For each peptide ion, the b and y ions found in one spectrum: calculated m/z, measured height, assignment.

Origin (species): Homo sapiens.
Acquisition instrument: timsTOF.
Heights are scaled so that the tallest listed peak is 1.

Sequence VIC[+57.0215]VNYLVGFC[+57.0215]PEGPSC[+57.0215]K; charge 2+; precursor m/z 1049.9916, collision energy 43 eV
373.190|0.383 = b3
394.175|0.593 = y3
472.259|0.488 = b4
491.228|0.525 = y4
548.250|0.438 = y5
586.302|0.531 = b5
749.365|0.957 = b6
774.345|1.000 = y7
862.449|0.284 = b7
934.376|0.346 = y8
961.518|0.500 = b8
1018.539|0.333 = b9
1081.444|0.741 = y9
1138.466|0.642 = y10
1165.607|0.333 = b10
1237.534|0.722 = y11
1325.638|0.340 = b11
1350.618|0.698 = y12
1513.681|0.241 = y13
1627.724|0.191 = y14

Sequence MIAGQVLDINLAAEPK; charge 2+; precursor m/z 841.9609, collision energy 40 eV
244.166|0.607 = y2
245.132|0.583 = b2
316.169|0.335 = b3
373.190|0.240 = b4
373.208|0.268 = y3
444.245|0.218 = y4
501.249|0.455 = b5
515.282|0.775 = y5
600.317|1.000 = b6
628.366|0.373 = y6
713.401|0.425 = b7
742.409|0.150 = y7
828.428|0.150 = b8
855.493|0.353 = y8
941.512|0.172 = b9
970.520|0.723 = y9
1055.555|0.130 = b10
1083.604|0.882 = y10
1168.639|0.088 = b11
1182.673|0.800 = y11
1310.714|0.188 = b13
1310.731|0.107 = y12
1367.753|0.115 = y13
1438.790|0.223 = y14
1439.756|0.090 = b14

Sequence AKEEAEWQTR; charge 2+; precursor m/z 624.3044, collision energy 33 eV
200.139|0.672 = b2
458.225|1.000 = b4
529.262|0.680 = b5
590.305|0.615 = y4
658.304|0.729 = b6
719.347|0.549 = y5
790.384|0.549 = y6
919.427|0.910 = y7
1048.469|0.524 = y8

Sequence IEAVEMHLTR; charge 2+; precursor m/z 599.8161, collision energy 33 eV
243.134|0.410 = b2
314.171|0.561 = b3
389.251|0.684 = y3
526.310|0.604 = y4
657.350|0.820 = y5
673.323|0.871 = b6
786.393|0.770 = y6
885.461|0.317 = y7
923.466|0.173 = b8
956.498|1.000 = y8
1085.541|0.525 = y9

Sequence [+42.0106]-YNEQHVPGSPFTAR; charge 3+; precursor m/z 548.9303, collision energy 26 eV
296.166|0.483 = y5^2+
320.124|0.456 = b2
347.204|0.782 = y3
357.646|0.939 = b5^2+
407.180|1.000 = b6^2+
416.719|0.823 = y8^2+
494.272|0.633 = y4
527.733|0.517 = b9^2+
577.225|0.326 = b4
591.325|0.476 = y5
714.284|0.551 = b5
735.378|0.762 = y7
813.353|0.279 = b6
832.431|0.646 = y8
931.500|0.286 = y9
1054.459|0.286 = b9

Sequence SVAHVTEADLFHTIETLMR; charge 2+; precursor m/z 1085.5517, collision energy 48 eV
306.159|1.000 = y2
395.204|0.287 = b4
494.272|0.257 = b5
724.362|0.485 = b7
762.418|0.594 = y6
863.466|0.475 = y7
1000.524|0.614 = y8
1023.511|0.297 = b10

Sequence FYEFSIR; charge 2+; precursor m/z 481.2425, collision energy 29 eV
288.203|0.174 = y2
311.139|0.169 = b2
375.235|0.072 = y3
440.182|0.055 = b3
522.303|0.112 = y4
651.346|1.000 = y5
814.409|0.133 = y6

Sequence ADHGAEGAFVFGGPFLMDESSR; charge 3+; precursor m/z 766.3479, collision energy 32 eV
349.183|0.686 = y3
419.192|0.538 = y7^2+
428.683|0.538 = b9^2+
478.217|0.690 = b10^2+
478.226|0.357 = y4
541.253|0.428 = y9^2+
569.763|0.738 = y10^2+
580.262|0.481 = b12^2+
581.231|1.000 = b6
593.253|0.209 = y5
598.274|0.581 = y11^2+
608.773|0.257 = b13^2+
671.808|0.676 = y12^2+
709.290|0.200 = b8
721.343|0.510 = y13^2+
724.293|0.267 = y6
730.833|0.248 = b15^2+
787.375|0.114 = b16^2+
837.377|0.252 = y7
856.358|0.400 = b9
923.427|0.767 = y17^2+
955.427|0.305 = b10
984.445|0.281 = y8
1081.498|0.495 = y9
1102.495|0.252 = b11
1138.520|0.167 = y10
1159.517|0.267 = b12
1195.541|0.409 = y11
1216.538|0.267 = b13
1342.610|0.186 = y12

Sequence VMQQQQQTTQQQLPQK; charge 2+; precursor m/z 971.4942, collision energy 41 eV
231.116|0.082 = b2
275.171|0.244 = y2
359.175|0.144 = b3
372.224|1.000 = y3
485.308|0.469 = y4
487.233|0.151 = b4
613.367|0.132 = y5
615.292|0.368 = b5
741.425|0.125 = y6
743.350|0.085 = b6
869.484|0.259 = y7
871.409|0.203 = b7
970.532|0.188 = y8
972.457|0.124 = b8
1071.579|0.087 = y9
1073.504|0.129 = b9
1199.638|0.049 = y10
1201.563|0.104 = b10
1327.696|0.103 = y11
1329.622|0.099 = b11
1455.755|0.157 = y12
1457.680|0.049 = b12
1570.764|0.050 = b13
1583.814|0.106 = y13

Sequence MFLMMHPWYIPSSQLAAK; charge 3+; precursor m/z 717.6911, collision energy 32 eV
279.116|0.345 = b2
392.200|1.000 = b3
401.227|0.305 = y8^2+
457.769|0.625 = y9^2+
523.241|0.254 = b4
617.362|0.386 = y6
619.271|0.513 = b9^2+
675.813|0.269 = b10^2+
680.867|0.553 = y12^2+
704.394|0.462 = y7
791.340|0.157 = b6
801.446|0.706 = y8
811.372|0.594 = b13^2+
814.916|0.442 = y14^2+
875.401|0.660 = b14^2+
880.437|0.249 = y15^2+
914.531|0.411 = y9
936.979|0.528 = y16^2+
967.462|0.568 = b16^2+
1010.513|0.543 = y17^2+
1074.472|0.416 = b8
1237.536|0.360 = b9
1350.620|0.127 = b10
1360.726|0.173 = y12

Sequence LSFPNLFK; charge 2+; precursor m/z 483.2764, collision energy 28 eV
294.181|0.398 = y2
407.265|0.766 = y3
521.308|0.703 = y4
559.287|0.492 = b5
618.361|1.000 = y5
765.429|0.375 = y6
852.461|0.703 = y7